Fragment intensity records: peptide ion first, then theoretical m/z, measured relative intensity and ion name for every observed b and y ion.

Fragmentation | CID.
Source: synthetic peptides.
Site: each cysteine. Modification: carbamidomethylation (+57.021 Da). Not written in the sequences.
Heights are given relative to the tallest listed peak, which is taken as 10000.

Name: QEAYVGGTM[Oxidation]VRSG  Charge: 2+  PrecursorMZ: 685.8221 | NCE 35
```text
[780.367,10000] [y8]
[879.435,3999] [y9]
[723.345,1600] [y7]
[591.277,1300] [b5]
[1042.499,1100] [y10]
[1113.536,1100] [y11]
[319.172,900] [y3]
[492.209,900] [b4]
[418.241,800] [y4]
[329.146,700] [b3]
[604.790,700] [b11^2]
[648.299,700] [b6]
[565.276,600] [y5]
[521.753,500] [y10^2]
[258.108,400] [b2]
[666.324,400] [y6]
[1052.472,400] [b10]
[440.221,300] [y9^2]
[557.271,300] [y11^2]
[705.320,300] [b7]
[621.793,200] [y12^2]
[953.403,200] [b9]
[806.368,100] [b8]
```

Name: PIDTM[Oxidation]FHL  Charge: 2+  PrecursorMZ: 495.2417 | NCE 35
```text
[779.339,10000] [y6]
[429.694,8301] [b7^2]
[416.229,4700] [y3]
[211.144,2000] [b2]
[892.423,1200] [y7]
[664.312,1100] [y5]
[326.171,1000] [b3]
[269.161,600] [y2]
[858.381,600] [b7]
[563.265,400] [y4]
[721.323,400] [b6]
[427.219,300] [b4]
[574.254,300] [b5]
[446.715,100] [y7^2]
```

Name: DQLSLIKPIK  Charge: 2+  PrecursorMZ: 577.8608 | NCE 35
```text
[798.545,10000] [y7]
[520.347,9502] [y9^2]
[357.177,4900] [b3]
[911.629,4900] [y8]
[244.093,4800] [b2]
[485.345,4700] [y4]
[557.293,3701] [b5]
[598.429,3601] [y5]
[711.513,3301] [y6]
[456.318,2900] [y8^2]
[670.377,2700] [b6]
[504.808,1500] [b9^2]
[448.266,1200] [b8^2]
[1008.609,1200] [b9]
[356.260,1100] [y6^2]
[444.209,1100] [b4]
[399.740,900] [b7^2]
[895.525,900] [b8]
[260.197,500] [y2]
[299.718,200] [y5^2]
[1039.687,100] [y9]
```

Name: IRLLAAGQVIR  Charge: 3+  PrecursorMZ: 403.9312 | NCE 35
```text
[387.271,10000] [y3]
[288.203,8589] [y2]
[461.795,6665] [b9^2]
[412.261,5259] [b8^2]
[567.398,4871] [b5]
[319.721,4744] [b6^2]
[638.435,4614] [b6]
[322.198,4487] [y6^2]
[286.679,4358] [y5^2]
[572.352,4358] [y5]
[515.330,3975] [y4]
[348.232,3845] [b7^2]
[175.119,2949] [y1]
[518.337,2179] [b10^2]
[258.169,1923] [y4^2]
[270.192,1923] [b2]
[357.716,1794] [y7^2]
[496.361,1666] [b4]
[284.202,1282] [b5^2]
[695.456,1282] [b7]
[383.277,1154] [b3]
[643.389,1154] [y6]
[823.515,897] [b8]
[470.801,769] [y9^2]
[548.851,641] [y10^2]
[194.139,513] [y3^2]
[414.259,385] [y8^2]
[248.684,256] [b4^2]
[714.426,256] [y7]
[922.583,256] [b9]
```

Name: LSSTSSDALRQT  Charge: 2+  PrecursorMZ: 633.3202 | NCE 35
```text
[573.791,10000] [b11^2]
[877.437,9399] [y8]
[404.225,6401] [y3]
[790.405,6201] [y7]
[1018.516,4700] [b10]
[1065.517,3601] [y10]
[588.346,3501] [y5]
[517.309,3401] [y4]
[533.262,3401] [y10^2]
[978.485,3301] [y9]
[703.373,3000] [y6]
[678.294,1801] [b7]
[862.415,1801] [b9]
[576.778,1500] [y11^2]
[1152.549,900] [y11]
[248.124,800] [y2]
[509.762,800] [b10^2]
[749.331,800] [b8]
[201.123,700] [b2]
[389.203,700] [b4]
[476.235,500] [b5]
[489.746,400] [y9^2]
[563.267,300] [b6]
[288.155,200] [b3]
[1146.575,200] [b11]
[395.706,100] [y7^2]
[439.222,100] [y8^2]
```

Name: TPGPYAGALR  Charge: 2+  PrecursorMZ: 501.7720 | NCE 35
```text
[451.248,10000] [y9^2]
[402.722,5601] [y8^2]
[804.436,5200] [y8]
[416.262,4600] [y4]
[487.299,3401] [y5]
[747.415,2800] [y7]
[374.211,2600] [y7^2]
[650.362,2400] [y6]
[199.108,1100] [b2]
[256.129,500] [b3]
[325.685,400] [y6^2]
[359.240,400] [y3]
[175.119,300] [y1]
[587.282,300] [b6]
[288.203,200] [y2]
[828.425,200] [b9]
[901.489,100] [y9]
```